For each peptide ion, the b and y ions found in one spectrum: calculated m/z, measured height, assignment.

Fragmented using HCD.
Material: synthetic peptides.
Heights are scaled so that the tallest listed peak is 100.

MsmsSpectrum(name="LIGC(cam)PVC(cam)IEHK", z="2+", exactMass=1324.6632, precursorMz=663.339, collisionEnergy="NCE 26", moz=np.array([147.1128,227.1754,284.1717,284.1969,413.2143,441.7287,444.2275,521.7441,550.2548,606.7968,686.3290,785.3975,882.4502,1042.4808,1042.5060,1099.5023]), y=np.array([11,27,3,8,3,21,18,13,39,16,11,4,100,9,9,79]), label=["y1","b2","y2","b3","y3","y7 2+","b4","y8 2+","y9 2+","y10 2+","y5","y6","y7","y8","b9","y9"])

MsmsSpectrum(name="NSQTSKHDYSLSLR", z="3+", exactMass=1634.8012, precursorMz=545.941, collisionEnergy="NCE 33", moz=np.array([175.1190,202.0822,288.2030,330.1408,375.2350,427.2243,431.1885,449.7043,488.3191,495.7538,559.8013,575.3511,603.3173,653.8411,717.8704,738.4145,761.3864,853.4414,990.5003,1118.5953,1205.6273]), y=np.array([21,25,5,9,38,3,3,14,33,58,15,82,33,100,26,74,51,75,55,2,5]), label=["y1","b2","y2","b3","y3","y7 2+","b4","b8 2+","y4","y8 2+","y9 2+","y5","y10 2+","y11 2+","y12 2+","y6","y13 2+","y7","y8","y9","y10"])

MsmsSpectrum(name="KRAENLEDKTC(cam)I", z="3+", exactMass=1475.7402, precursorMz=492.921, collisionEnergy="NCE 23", moz=np.array([132.1019,292.1326,300.1666,356.7086,383.1760,393.1802,421.2299,439.7180,478.7434,485.2831,521.2752,542.7909,593.3148,599.3260,636.3021,673.3301,674.8299,712.4100,765.3447,878.4288]), y=np.array([24,16,11,67,11,7,74,14,12,9,9,16,20,23,97,43,6,9,100,7]), label=["y1","y2","b5 2+","b6 2+","y6 2+","y3","b7 2+","y7 2+","b8 2+","b4","y4","b9 2+","b10 2+","b5","y5","b11 2+","y11 2+","b6","y6","y7"])

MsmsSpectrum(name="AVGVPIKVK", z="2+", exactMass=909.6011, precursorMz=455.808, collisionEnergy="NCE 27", moz=np.array([147.1128,171.1128,228.1343,246.1812,292.7101,327.2027,342.2444,370.7551,374.2762,420.2893,487.3603,584.4130,683.4814,740.5029]), y=np.array([6,28,27,2,9,12,1,3,5,6,1,100,3,72]), label=["y1","b2","b3","y2","y5 2+","b4","y6 2+","y7 2+","y3","y8 2+","y4","y5","y6","y7"])

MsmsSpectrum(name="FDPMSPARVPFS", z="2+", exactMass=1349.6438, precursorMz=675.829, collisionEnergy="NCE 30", moz=np.array([106.0499,253.1183,263.1026,350.1711,360.1554,387.2189,430.7349,449.2395,491.1959,496.2551,544.7815,549.7737,578.2279,605.3406,773.4304,860.4625,902.4189,991.5030,1001.4873,1088.5558]), y=np.array([3,3,12,20,11,6,4,3,4,2,83,2,11,4,100,100,4,28,8,26]), label=["y1","y2","b2","y3","b3","y7 2+","y8 2+","y4","b4","y9 2+","y10 2+","b10 2+","b5","y5","y7","y8","b8","y9","b9","y10"])

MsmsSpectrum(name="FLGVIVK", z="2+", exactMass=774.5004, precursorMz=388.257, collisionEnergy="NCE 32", moz=np.array([147.1128,229.6705,246.1812,261.1598,314.7232,318.1812,359.2653,417.2496,458.3337,515.3552,530.3337,628.4392]), y=np.array([37,1,82,14,1,7,31,3,6,100,1,32]), label=["y1","y4 2+","y2","b2","y6 2+","b3","y3","b4","y4","y5","b5","y6"])

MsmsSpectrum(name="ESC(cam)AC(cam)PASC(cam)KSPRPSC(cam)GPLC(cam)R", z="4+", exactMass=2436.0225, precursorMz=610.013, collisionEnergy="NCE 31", moz=np.array([175.1190,217.0819,525.5831,554.5938,578.2728,600.2922,610.6238,643.8082,663.9673,687.6464,707.8557,740.9899,787.8710,831.3871,866.9056,915.4320,946.4233,995.4473]), y=np.array([7,5,4,12,8,14,100,26,36,14,10,5,8,28,15,48,4,7]), label=["y1","b2","y13 3+","y14 3+","y15 3+","y10 2+","y16 3+","y11 2+","y17 3+","y18 3+","y12 2+","y19 3+","y13 2+","y14 2+","y15 2+","y16 2+","y8","y17 2+"])

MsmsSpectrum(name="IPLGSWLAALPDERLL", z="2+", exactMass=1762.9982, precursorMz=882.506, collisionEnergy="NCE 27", moz=np.array([132.1019,211.1441,245.1860,324.2282,381.2496,401.2871,468.2816,530.3297,645.3566,654.3610,742.4094,767.4450,838.4822,855.4935,909.5193,926.5306,997.5677,1110.6517]), y=np.array([12,82,7,11,22,17,11,100,18,33,75,7,6,20,11,26,38,12]), label=["y1","b2","y2","b3","b4","y3","b5","y4","y5","b6","y6","b7","b8","y7","b9","y8","y9","y10"])

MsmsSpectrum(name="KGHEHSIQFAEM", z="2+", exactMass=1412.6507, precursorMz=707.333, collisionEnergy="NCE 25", moz=np.array([150.0583,279.1009,323.1826,350.1380,452.2252,459.2330,497.2065,532.7672,568.2858,589.2841,625.2650,632.8071,676.3162,789.4002,917.4588,1064.5272,1135.5643]), y=np.array([6,10,3,4,3,23,6,36,82,8,5,100,4,15,21,14,20]), label=["y1","y2","b3","y3","b4","b8 2+","y4","b9 2+","b10 2+","b5","y5","b11 2+","b6","b7","b8","b9","b10"])

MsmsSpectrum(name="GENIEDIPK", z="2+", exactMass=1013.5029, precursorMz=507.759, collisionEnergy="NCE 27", moz=np.array([147.1128,187.0713,244.1656,301.1143,357.2496,357.7053,414.1983,414.7267,472.2766,543.2409,601.3192,658.2679,714.4033,771.3519,828.4462,868.4047]), y=np.array([10,68,98,43,13,2,9,16,21,2,100,3,40,10,98,2]), label=["y1","b2","y2","b3","y3","y6 2+","b4","y7 2+","y4","b5","y5","b6","y6","b7","y7","b8"])

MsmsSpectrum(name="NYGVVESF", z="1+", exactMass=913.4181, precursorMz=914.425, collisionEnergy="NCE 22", moz=np.array([253.1183,278.1135,335.1350,382.1609,434.2034,481.2293,533.2719,637.3192,662.3144,749.3464,800.3825]), y=np.array([10,20,42,9,100,26,56,16,46,40,6]), label=["y2","b2","b3","y3","b4","y4","b5","y6","b6","b7","y7"])

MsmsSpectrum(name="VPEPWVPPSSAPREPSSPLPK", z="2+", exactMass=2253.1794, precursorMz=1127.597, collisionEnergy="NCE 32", moz=np.array([197.1284,244.1656,326.1711,609.3031,708.3715,773.9149,805.4243,823.4490,965.0151,1006.0178,1029.5364,1078.0627,1107.6157,1178.6528,1265.6848,1352.7168,1449.7697,1529.7747,1546.8224,1645.8907]), y=np.array([3,10,5,28,43,60,1,6,30,6,3,6,4,1,1,3,8,5,100,4]), label=["b2","y2","b3","b5","b6","y15 2+","b7","y16 2+","y18 2+","b19 2+","y19 2+","y20 2+","y10","y11","y12","y13","y14","b14","y15","y16"])